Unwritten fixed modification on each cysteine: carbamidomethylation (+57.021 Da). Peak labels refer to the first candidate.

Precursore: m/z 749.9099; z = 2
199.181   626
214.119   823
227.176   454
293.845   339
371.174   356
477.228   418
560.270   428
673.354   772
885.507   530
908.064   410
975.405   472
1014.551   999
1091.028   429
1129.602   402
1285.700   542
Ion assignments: y5 at 560.270, y6 +I at 673.354, y8 +LV at 885.507, y9 +E at 1014.551, y12 +ASI at 1285.700, b2 +VN at 214.119
Leading candidate: VNASIELVISDNPK
Conf.: 90%
Modified residues: none; Elemental formula: C65H111N17O23; Calculated mass: 1497.8039 Da; Precursor mass error: +0.9 ppm; Taxon: Aquifex aeolicus; Stretches of unproven order: V1-N2, A3-I5, L7-V8, S10-K14

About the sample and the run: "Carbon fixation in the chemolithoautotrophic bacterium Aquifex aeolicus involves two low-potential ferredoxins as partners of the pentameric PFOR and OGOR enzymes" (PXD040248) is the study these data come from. This one is from Aquifex aeolicus. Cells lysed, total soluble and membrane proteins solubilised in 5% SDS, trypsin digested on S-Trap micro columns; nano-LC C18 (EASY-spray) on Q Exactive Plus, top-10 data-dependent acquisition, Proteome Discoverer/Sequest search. Recorded for this sample: strain: VF5; material: cells; medium: SME mineral medium with H2/CO2 and thiosulfate; time: late exponential phase; extract: soluble fraction. The protease used was trypsin. Fragmentation method: HCD.